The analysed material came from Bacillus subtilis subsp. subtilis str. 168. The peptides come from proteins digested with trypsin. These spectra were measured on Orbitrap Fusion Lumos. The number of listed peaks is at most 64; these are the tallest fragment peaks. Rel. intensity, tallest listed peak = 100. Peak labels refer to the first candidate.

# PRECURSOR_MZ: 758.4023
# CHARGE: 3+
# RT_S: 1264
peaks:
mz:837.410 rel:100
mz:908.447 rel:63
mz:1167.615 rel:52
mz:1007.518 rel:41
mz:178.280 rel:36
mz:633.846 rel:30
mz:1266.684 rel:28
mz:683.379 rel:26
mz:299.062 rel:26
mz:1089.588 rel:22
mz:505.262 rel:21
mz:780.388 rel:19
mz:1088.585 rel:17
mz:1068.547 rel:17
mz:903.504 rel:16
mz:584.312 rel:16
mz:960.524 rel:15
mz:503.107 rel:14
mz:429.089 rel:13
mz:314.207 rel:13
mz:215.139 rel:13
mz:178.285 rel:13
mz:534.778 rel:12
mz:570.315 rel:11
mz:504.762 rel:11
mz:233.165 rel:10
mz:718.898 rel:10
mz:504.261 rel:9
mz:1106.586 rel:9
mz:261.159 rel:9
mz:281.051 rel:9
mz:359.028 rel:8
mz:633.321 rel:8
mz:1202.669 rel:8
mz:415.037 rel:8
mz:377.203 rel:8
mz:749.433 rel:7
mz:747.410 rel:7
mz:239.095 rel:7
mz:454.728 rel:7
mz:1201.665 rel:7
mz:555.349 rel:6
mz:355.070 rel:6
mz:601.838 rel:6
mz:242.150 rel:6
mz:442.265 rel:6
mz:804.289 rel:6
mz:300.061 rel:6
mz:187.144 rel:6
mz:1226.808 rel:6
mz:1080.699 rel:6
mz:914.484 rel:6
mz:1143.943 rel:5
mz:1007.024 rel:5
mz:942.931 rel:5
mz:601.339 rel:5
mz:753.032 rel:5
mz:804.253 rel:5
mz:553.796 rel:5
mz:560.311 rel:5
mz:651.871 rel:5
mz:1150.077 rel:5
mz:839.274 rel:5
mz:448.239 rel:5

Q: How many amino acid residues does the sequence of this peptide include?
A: 22 amino acid residues.

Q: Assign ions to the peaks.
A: y3 = 377.20, y4 = 448.24, y5 = 505.26, y6 = 633.32, y7 = 780.39, y8 = 837.41, y9 = 908.45, y9(2+) = 454.73, y10 = 1007.52, y10(2+) = 504.26, y11 = 1106.59, y11(2+) = 553.80, y20(2+) = 1007.02, b2 = 261.16, b10 = 1068.55, b10(2+) = 534.78, b11 = 1167.62, b11(2+) = 584.31, b12 = 1266.68, b12(2+) = 633.85, b13(2+) = 683.38, b14(2+) = 718.90, b15(2+) = 747.41, a2 = 233.17, y10(2+) isotope = 504.76

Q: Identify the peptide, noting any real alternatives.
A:
#1 LFSVLANHDAVVVAGFQGATEK: 99%

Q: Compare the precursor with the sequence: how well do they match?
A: The theoretical m/z is 758.4023, which gives an error of 0.0 ppm.